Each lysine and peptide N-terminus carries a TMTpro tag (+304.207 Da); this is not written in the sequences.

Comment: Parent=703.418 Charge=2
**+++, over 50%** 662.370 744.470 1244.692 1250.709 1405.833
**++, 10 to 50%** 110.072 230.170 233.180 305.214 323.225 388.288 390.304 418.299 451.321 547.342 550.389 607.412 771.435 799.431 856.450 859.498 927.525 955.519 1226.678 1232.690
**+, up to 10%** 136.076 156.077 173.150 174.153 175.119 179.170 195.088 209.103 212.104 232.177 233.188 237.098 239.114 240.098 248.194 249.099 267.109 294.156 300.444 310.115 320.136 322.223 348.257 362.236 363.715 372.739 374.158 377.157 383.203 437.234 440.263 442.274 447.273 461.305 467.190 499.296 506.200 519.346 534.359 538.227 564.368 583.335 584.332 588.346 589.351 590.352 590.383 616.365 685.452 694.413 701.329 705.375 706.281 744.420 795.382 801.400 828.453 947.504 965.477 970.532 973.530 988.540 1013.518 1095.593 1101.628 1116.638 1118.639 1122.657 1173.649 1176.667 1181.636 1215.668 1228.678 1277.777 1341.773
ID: LEDHGVK (confidence 0.99)
Modified residues: only the fixed ones | Bonds covered: 6 of 6 | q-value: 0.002 | From protein: Ecto-ADP-ribosyltransferase 3 (ART3, Q13508) | Taxon: Homo sapiens | Neutral mass: 1404.821 Da | Stretches of unproven order: none
Identified fragments: 451.321 (y1) | 550.389 (y2) | 607.412 (y3) | 744.470 (y4) | 372.739 (y4++) | 859.498 (y5) | 988.540 (y6) | 418.299 (b1) | 547.342 (b2) | 662.370 (b3) | 799.431 (b4) | 856.450 (b5) | 955.519 (b6) | 590.383 (y3-NH3) | 970.532 (y6-H2O) | 390.304 (a1) | 519.346 (a2) | 771.435 (a4) | 828.453 (a5) | 927.525 (a6) | 694.413 (precursor-H2O++) | 1405.833 (precursor) | 294.156 (HGV internal) | 310.115 (DHG internal) | 110.072 (immonium H) | 305.214 (intact tag)

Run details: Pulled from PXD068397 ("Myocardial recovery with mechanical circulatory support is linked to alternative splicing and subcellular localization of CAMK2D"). The material is from Homo sapiens. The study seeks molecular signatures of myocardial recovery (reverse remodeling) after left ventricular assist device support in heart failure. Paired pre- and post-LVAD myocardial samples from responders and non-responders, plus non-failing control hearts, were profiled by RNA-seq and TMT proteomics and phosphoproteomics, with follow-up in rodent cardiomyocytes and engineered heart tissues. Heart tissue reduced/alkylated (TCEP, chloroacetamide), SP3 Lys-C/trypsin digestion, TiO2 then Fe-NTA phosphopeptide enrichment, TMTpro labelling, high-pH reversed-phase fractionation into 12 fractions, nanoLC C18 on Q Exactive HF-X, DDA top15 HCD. The protease used was trypsin. Instrument | Q Exactive HF-X. Multiply charged fragments may be listed at their singly charged m/z, since the data were charge-deconvoluted.